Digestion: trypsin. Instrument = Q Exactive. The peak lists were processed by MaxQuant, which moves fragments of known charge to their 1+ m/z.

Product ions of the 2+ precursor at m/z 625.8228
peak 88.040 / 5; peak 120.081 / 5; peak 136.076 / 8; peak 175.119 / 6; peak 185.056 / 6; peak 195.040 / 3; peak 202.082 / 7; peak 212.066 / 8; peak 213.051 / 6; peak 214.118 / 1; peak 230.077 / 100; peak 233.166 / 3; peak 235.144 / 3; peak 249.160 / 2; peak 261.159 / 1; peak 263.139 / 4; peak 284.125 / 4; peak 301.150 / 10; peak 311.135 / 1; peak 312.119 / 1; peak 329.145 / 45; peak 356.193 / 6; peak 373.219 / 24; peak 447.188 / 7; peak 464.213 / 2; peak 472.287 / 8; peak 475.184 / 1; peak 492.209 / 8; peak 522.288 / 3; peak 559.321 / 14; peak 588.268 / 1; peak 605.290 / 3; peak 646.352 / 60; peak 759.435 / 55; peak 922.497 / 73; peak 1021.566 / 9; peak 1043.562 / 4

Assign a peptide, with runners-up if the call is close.
1. DNVYLSSVPTR: 99%

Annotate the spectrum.
88.040 a1 | 136.076 Imm-Y | 175.119 y1 | 202.082 a2 | 212.066 b2-H2O | 213.051 b2-NH3 | 214.118 int. NV | 230.077 b2 | 235.144 int. VY-CO | 263.139 int. VY | 301.150 a3 | 311.135 b3-H2O | 312.119 b3-NH3 | 329.145 b3 | 356.193 y3-NH3 | 373.219 y3 | 464.213 a4 | 472.287 y4 | 475.184 b4-NH3 | 492.209 b4 | 559.321 y5 | 588.268 b5-NH3 | 605.290 b5 | 646.352 y6 | 759.435 y7 | 922.497 y8 | 1021.566 y9

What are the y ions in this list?
y1, y3, y4, y5, y6, y7, y8 and y9.

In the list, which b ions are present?
b2, b3, b4 and b5.

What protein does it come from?
3-keto-disaccharide hydrolase domain-containing protein (NEMVEDRAFT_v1g246689, A7SQ30), residues 527 to 537.

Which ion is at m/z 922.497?
The signal at m/z 922.497 is annotated y8: the last 8 residues (YLSSVPTR), charge 1+.